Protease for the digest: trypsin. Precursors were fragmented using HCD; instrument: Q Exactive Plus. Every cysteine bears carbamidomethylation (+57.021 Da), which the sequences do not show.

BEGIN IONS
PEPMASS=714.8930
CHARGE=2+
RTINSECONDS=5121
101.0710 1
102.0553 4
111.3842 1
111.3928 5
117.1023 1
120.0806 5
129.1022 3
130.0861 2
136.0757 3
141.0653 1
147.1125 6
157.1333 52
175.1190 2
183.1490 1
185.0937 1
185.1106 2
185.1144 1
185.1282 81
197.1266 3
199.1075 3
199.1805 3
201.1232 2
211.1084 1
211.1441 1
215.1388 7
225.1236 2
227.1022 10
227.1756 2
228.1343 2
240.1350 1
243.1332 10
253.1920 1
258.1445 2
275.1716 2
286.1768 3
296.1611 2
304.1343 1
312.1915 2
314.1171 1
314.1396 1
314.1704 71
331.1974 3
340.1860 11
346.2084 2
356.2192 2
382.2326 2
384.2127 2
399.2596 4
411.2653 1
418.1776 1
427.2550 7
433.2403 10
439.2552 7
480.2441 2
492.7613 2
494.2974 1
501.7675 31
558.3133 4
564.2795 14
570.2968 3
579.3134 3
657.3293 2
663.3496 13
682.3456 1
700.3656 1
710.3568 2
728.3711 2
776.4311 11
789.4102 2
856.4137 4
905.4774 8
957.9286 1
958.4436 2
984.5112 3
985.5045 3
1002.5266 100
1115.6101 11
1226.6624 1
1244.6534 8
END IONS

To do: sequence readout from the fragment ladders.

The precursor sits at m/z 714.8930 with charge 2+, so the neutral mass is 1427.771 Da.

y series | from C-terminus | start H2O + H+ (19.018):
y1 147.1125: +128.0947 = K
y2 275.1716: +128.0591 = Q
y3 346.2084: +71.0368 = A
y4 433.2403: +87.0319 = S
y5 564.2795: +131.0392 = M
y6 663.3496: +99.0701 = V
y7 776.4311: +113.0815 = L/I
y8 905.4774: +129.0463 = E
y9 1002.5266: +97.0492 = P
y10 1115.6101: +113.0835 = L/I
y11 1244.6534: +129.0433 = E
What remains between the final y ion and the whole peptide (MH+)? 184.13 = perhaps A + L/I (order unknown)

Beginning at a proton (1.007), read the b ions from the N-terminus:
b2 185.1282: +184.1209 = perhaps A + L/I (order unknown)
b3 314.1704: +129.0422 = E
b4 427.2550: +113.0846 = L/I

Together the steps give [184.1209]ELPELVMSAQK, with each open stretch written as its mass. Leu and Ile weigh the same, so both are written L.

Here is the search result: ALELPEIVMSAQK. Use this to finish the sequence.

184.1209 Da is AL, whose residues add up to 184.121.
Peptide mass: 1427.769 Da (calculated).

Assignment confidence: 99%
Ion assignments: 147.1125 is y1+; 275.1716 is y2+; 346.2084 is y3+; 433.2403 is y4+; 564.2795 is y5+; 663.3496 is y6+; 776.4311 is y7+; 905.4774 is y8+; 1002.5266 is y9+; 501.7675 is y9++; 1115.6101 is y10+; 558.3133 is y10++; 1244.6534 is y11+; 185.1282 is b2+; 314.1704 is b3+; 427.2550 is b4+; 129.1022 is y1-H2O+; 130.0861 is y1-NH3+; 258.1445 is y2-NH3+; 984.5112 is y9-H2O+; 985.5045 is y9-NH3+; 492.7613 is y9-H2O++; 296.1611 is b3-H2O+; 157.1333 is a2+; 286.1768 is a3+; 399.2596 is a4+; 183.1490 is internal LP-CO; 199.1075 is internal PE-CO; 211.1441 is internal LP; 215.1388 is internal LE-CO; 225.1236 is internal LE-H2O; 227.1022 is internal PE; 243.1332 is internal LE; 340.1860 is internal ELP; 356.2192 is internal LEL; 418.1776 is internal MSAQ; 439.2552 is internal PEIV; 570.2968 is internal PEIVM; 657.3293 is internal PEIVMS; 101.0710 is Q immonium; 102.0553 is E immonium